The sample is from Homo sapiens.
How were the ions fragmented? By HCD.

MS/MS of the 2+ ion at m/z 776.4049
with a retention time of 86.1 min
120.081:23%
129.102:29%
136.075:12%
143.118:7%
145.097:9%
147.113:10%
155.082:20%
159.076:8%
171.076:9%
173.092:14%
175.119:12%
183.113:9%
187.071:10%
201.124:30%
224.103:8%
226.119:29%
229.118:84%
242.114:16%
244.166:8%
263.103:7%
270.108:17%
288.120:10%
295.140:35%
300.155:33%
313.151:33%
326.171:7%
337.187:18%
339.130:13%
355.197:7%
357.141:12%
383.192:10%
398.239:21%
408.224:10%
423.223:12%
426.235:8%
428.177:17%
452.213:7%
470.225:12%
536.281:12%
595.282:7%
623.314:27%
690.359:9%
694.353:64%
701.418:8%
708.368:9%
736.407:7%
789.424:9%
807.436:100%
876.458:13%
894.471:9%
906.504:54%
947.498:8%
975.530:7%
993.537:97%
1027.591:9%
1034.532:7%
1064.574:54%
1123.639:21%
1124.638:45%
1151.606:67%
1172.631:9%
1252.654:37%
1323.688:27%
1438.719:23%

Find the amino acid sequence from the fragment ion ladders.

The neutral mass is 1550.795 Da for the 2+ precursor at m/z 776.4049.

Starting from water plus a proton (19.018), the y series reads from the C-terminus:
y? 536.281: +517.263 = a gap (residues unknown)
y? 623.314: +87.033 = S
y? 694.353: +71.039 = A
y? 807.436: +113.083 = L/I
y? 906.504: +99.068 = V
y? 993.537: +87.033 = S
y? 1064.574: +71.037 = A
y? 1151.606: +87.032 = S
y? 1252.654: +101.048 = T
y? 1323.688: +71.034 = A
y? 1438.719: +115.031 = D
Remainder from the last y ion to MH+: 113.08 = L/I

b ions, from the N-terminus, starting at a proton (1.007):
b2 229.118: +228.111 = a gap (could be D + L/I, or E + V, or M + P, in either order)
b3 300.155: +71.037 = A
b? 1172.631: +872.476 = a gap (residues unknown)
Going from the last b ion to the whole peptide (MH+ minus water): 361.16 = a gap (residues unknown)

b 1172.631 plus y 536.281 differs from the neutral mass plus two protons by 156.10 = R

From these steps alone: LDATSASVLASR[361.16]. Any L could be I.

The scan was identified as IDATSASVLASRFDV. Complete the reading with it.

361.16: FDV, 361.164 by calculation
Total: 1550.794 Da calculated, 1550.795 Da from the precursor.

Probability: 99%
Marked peaks: 807.436 (y7); 993.537 (y9); 229.118 (b2); 1151.606 (y11); 694.353 (y6); 1064.574 (y10); 906.504 (y8); 1252.654 (y12); 300.155 (b3); 201.124 (a2); 623.314 (y5); 1323.688 (y13); 1438.719 (y14); 120.081 (imm. F); 155.082 (internal AT-18); 270.108 (internal DAT-18); 173.092 (internal AT); 536.281 (y4); 470.225 (b5-18); 288.120 (internal DAT); 383.192 (b4-18); 187.071 (internal DA); 789.424 (y7-18); 145.097 (internal AT-28); 1172.631 (b12); 159.076 (internal SA); 975.530 (y9-18); 263.103 (internal FD)